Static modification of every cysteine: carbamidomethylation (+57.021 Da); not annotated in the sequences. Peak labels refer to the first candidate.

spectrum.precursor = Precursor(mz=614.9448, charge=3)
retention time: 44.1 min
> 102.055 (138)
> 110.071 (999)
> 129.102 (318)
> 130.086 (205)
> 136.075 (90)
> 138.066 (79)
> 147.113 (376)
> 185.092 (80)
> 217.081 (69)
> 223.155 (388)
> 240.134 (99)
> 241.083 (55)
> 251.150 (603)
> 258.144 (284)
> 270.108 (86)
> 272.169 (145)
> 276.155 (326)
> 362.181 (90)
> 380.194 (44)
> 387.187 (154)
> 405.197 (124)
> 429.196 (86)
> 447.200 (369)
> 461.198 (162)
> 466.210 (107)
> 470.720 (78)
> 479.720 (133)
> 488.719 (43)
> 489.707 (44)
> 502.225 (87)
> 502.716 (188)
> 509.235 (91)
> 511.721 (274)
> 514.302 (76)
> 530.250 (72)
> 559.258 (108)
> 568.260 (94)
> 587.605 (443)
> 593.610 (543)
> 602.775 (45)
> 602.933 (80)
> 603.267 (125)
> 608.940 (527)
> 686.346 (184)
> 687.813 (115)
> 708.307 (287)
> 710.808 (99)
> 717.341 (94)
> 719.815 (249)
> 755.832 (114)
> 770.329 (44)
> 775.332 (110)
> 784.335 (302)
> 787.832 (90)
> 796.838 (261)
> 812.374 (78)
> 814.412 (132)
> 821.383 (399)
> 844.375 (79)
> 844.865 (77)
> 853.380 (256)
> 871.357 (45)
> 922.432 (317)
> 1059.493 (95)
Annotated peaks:
147.113	y(1)
276.155	y(2)
405.197	y(3)
708.307	y(6)
821.383	y(7)
922.432	y(8)
1059.493	y(9)
530.250	y(9)(2+)
796.838	y(13)(2+)
853.380	y(14)(2+)
251.150	b(2)
380.194	b(3)
509.235	b(4)
784.335	b(6)
461.198	b(7)(2+)
511.721	b(8)(2+)
568.260	b(9)(2+)
719.815	b(12)(2+)
129.102	y(1)-H2O
130.086	y(1)-NH3
258.144	y(2)-H2O
387.187	y(3)-H2O
603.267	y(5)-H2O
787.832	y(13)-H2O(2+)
844.375	y(14)-H2O(2+)
844.865	y(14)-NH3(2+)
362.181	b(3)-H2O
502.716	b(8)-H2O(2+)
559.258	b(9)-H2O(2+)
602.775	b(10)-H2O(2+)
710.808	b(12)-H2O(2+)
775.332	b(13)-H2O(2+)
223.155	a(2)
593.610	parent-CH4SO(3+)
608.940	parent-H2O(3+)
217.081	TD internal
102.055	immonium E
110.071	immonium H
Shortlist:
1) HLEEM[Oxidation]QHTISTDEEK | 99%
Chemical formula: C75H119N21O31S
Share of listed intensity explained: 75%
Backbone bonds with an ion: 11 of 14
Organism: Homo sapiens
Measured neutral mass: 1841.813 Da

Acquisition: Source organism: Homo sapiens. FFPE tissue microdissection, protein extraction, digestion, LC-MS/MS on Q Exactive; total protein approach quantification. Fragment ions were generated by HCD.